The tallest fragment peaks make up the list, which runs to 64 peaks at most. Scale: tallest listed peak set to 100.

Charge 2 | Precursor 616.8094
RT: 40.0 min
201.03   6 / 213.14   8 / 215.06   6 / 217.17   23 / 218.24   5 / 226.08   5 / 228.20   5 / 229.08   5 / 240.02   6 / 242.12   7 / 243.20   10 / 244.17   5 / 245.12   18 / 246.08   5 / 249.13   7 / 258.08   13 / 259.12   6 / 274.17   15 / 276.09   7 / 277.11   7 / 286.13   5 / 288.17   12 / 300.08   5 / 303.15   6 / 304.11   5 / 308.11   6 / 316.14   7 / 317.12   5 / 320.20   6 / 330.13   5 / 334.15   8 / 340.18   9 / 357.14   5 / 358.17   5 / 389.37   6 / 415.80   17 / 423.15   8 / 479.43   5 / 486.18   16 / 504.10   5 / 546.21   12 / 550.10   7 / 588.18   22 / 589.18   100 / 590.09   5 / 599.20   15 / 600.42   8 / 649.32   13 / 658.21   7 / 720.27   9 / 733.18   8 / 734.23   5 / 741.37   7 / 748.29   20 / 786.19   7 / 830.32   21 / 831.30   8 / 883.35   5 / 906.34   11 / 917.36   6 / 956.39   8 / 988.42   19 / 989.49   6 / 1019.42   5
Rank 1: LMASPDGLWSR
Estimated confidence: highly likely
Mods: none; Molecular formula: C54H85N15O16S; Theoretical neutral mass: 1231.6019 Da; Explained intensity: 23%; Protein: Sporulation-killing factor biosynthesis protein SkfC (skfC, O31425); Protein positions: 144-154
Marked peaks: 733.18 y6; 830.32 y7; 415.80 y7^2; 917.36 y8; 988.42 y9; 245.12 b2; 316.14 b3; 217.17 a2; 288.17 a3; 734.23 y6 M+1; 831.30 y7 M+1; 989.49 y9 M+1

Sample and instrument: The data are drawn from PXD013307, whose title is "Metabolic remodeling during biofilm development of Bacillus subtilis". The sample material stems from Bacillus subtilis subsp. subtilis NCIB 3610 = ATCC 6051 = DSM 10. Experimental condition: strain: NCIB 3610; material: pellicle biofilm cells; time: 32 h. The protease here was trypsin. Spectra were acquired by HCD fragmentation. Fragments were measured at unit resolution, so match them within 0.5 m/z.